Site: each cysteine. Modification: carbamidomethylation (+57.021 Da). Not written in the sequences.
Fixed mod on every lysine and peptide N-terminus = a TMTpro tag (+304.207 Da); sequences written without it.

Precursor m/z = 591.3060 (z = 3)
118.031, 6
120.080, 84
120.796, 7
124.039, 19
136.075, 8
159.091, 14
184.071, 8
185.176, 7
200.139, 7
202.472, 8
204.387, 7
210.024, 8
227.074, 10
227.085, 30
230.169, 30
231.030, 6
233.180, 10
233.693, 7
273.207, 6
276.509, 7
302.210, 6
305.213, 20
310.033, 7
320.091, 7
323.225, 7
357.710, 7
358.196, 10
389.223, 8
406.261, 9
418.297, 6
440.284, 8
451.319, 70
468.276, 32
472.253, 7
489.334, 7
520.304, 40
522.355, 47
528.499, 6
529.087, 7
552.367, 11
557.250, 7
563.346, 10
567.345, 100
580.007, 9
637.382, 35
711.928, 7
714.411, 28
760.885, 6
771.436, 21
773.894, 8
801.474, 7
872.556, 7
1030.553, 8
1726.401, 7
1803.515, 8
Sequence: YVFGCGM[Oxidation]DAK
Certainty: 99%
Monoisotopic mass: 1770.8930 Da; Mass error: +1.8 ppm; Share of listed intensity explained: 52%; Bonds covered: 7 of 9; Order not fixed by the main ion series: C5-M7
Identified fragments: 451.319 y1 | 522.355 y2 | 637.382 y3 | 468.276 b1 | 567.345 b2 | 714.411 b3 | 771.436 b4 | 440.284 a1 | 320.091 GM[Oxidation]D internal | 120.080 F immonium | 136.075 Y immonium | 305.213 whole tag

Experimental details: Cleavage enzyme: trypsin. These spectra were measured on Orbitrap Exploris 480. Note that fragments of known charge are reported as if singly charged.